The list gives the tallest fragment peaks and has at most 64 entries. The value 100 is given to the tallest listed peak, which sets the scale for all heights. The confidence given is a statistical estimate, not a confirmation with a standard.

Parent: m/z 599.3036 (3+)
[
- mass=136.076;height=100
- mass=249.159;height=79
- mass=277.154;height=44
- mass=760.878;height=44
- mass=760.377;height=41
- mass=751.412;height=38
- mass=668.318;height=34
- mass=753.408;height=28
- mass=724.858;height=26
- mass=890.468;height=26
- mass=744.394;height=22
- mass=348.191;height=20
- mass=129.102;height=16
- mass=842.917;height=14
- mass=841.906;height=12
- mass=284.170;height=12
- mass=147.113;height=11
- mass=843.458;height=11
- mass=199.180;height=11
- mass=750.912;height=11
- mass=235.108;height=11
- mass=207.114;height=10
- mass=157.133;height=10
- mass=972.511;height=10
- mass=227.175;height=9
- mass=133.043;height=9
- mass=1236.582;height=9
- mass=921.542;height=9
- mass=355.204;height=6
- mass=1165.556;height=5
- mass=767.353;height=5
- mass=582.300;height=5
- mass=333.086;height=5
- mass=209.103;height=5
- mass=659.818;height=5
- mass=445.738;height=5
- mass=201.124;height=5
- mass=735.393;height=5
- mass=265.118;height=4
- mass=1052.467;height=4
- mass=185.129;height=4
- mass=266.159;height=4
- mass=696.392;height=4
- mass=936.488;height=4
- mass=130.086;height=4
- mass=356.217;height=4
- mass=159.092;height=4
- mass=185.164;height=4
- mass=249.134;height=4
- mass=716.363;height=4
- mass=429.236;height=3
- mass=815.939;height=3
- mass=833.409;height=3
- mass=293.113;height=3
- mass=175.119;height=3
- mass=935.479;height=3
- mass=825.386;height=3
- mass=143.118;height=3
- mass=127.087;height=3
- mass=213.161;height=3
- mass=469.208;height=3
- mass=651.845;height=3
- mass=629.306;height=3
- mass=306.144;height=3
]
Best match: IYAIGDC(+57.02)IHGPMLAHK
Estimated confidence: 0.99
Mods: carbamidomethylation on C7 | Calculated mass: 1794.8909 Da | Precursor error: -1.1 ppm | Intensity explained: 71% | Backbone bonds with an ion: 11 of 15 | Source protein: Dihydrolipoyl dehydrogenase (NEZAVI_LOCUS5887, A0A9P0H571) | Taxon: Nezara viridula | Precursor neutral mass: 1794.889 Da | Stretches of unproven order: G5-D6, C7-I8, P11-L13
Ions assigned: 129.102 -> y1-H2O | 130.086 -> y1-NH3 | 133.043 -> immonium C(cam) | 136.076 -> immonium Y | 147.113 -> y1 | 157.133 -> internal AI-CO | 185.129 -> internal AI | 207.114 -> internal YA-CO | 209.103 -> internal AH | 235.108 -> internal YA | 249.159 -> a2 | 266.159 -> y2-H2O | 277.154 -> b2 | 284.170 -> y2 | 333.086 -> internal GDC(+57.02) | 348.191 -> b3 | 355.204 -> y3 | 445.738 -> y8++ | 582.300 -> y10++ | 668.318 -> y12++ | 696.392 -> y6 | 724.858 -> y13++ | 753.408 -> y7 | 760.377 -> y14++ | 760.878 -> y14++ 13C | 833.409 -> y15-NH3++ | 841.906 -> y15++ | 890.468 -> y8

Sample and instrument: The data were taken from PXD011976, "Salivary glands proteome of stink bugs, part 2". Sample origin: Nezara viridula. Sample details: material: salivary glands; sex and stage: mature female; extract: soluble protein extract, trypsin digest. For digestion, trypsin was used. The measurements were made on Q Exactive Plus.